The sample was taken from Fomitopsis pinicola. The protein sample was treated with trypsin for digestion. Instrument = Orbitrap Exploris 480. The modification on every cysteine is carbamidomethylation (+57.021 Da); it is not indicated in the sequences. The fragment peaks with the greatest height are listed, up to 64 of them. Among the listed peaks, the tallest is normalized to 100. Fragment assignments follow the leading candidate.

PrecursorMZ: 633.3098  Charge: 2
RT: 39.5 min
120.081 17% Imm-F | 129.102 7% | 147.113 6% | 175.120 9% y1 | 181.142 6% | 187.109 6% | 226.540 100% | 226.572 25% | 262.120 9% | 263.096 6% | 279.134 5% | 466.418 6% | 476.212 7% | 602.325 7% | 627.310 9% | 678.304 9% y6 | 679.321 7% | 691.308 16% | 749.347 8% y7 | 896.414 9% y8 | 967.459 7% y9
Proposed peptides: {"QGLAFATSDEAR": "90%"}
Modifications: none
Molecular formula: C53H84N16O20
Theoretical neutral mass: 1264.6048 Da
Precursor error: +0.2 ppm
Matched intensity: 21%
Backbone bonds with an ion: 5 of 11
Source protein: Acetyl-CoA synthetase-like protein (FOMPIDRAFT_85324, S8DR72)
Stretches of unproven order: Q1-L3, T7-A11